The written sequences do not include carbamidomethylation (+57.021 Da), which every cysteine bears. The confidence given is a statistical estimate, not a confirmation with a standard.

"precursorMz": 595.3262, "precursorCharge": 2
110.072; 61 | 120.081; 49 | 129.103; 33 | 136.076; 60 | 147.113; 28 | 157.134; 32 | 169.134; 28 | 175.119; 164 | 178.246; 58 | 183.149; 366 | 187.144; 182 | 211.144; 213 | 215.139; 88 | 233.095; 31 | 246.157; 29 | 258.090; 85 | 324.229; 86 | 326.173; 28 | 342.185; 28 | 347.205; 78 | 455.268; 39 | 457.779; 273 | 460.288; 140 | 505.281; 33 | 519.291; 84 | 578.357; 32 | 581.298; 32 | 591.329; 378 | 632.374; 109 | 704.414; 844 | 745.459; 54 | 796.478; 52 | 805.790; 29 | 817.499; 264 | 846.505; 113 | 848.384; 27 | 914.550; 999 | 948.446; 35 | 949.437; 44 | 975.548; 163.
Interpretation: GSMPILMLTAR
Est. probability: 0.99
Modifications: none | Share of listed intensity explained: 78% | Cleavages seen: 8 of 10 | From protein: Stage 0 sporulation protein A homolog (Moth_0070, Q2RMD0) | Taxon: Moorella thermoacetica | Stretches of unproven order: G1-M3
Peak identities:
110.072; 61 = ? | 120.081; 49 = ? | 129.103; 33 = ? | 136.076; 60 = ? | 147.113; 28 = ? | 157.134; 32 = ? | 169.134; 28 = ? | 175.119; 164 = y1+ | 178.246; 58 = ? | 183.149; 366 = PI-CO internal | 187.144; 182 = LT-CO internal | 211.144; 213 = PI internal | 215.139; 88 = LT internal | 233.095; 31 = ? | 246.157; 29 = y2+ | 258.090; 85 = b3-H2O+ | 324.229; 86 = PIL internal | 326.173; 28 = ? | 342.185; 28 = MPI internal | 347.205; 78 = y3+ | 455.268; 39 = MPIL internal | 457.779; 273 = y8++ | 460.288; 140 = y4+ | 505.281; 33 = ? | 519.291; 84 = ? | 578.357; 32 = ? | 581.298; 32 = ? | 591.329; 378 = y5+ | 632.374; 109 = ? | 704.414; 844 = y6+ | 745.459; 54 = ? | 796.478; 52 = ? | 805.790; 29 = ? | 817.499; 264 = y7+ | 846.505; 113 = ? | 848.384; 27 = ? | 914.550; 999 = y8+ | 948.446; 35 = ? | 949.437; 44 = ? | 975.548; 163 = ?.

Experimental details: Species: Moorella thermoacetica ATCC 39073. Sample conditions: strain: ATCC 39073. The peptides come from proteins digested with trypsin. MS/MS on Orbitrap Fusion Lumos, fragmentation by HCD.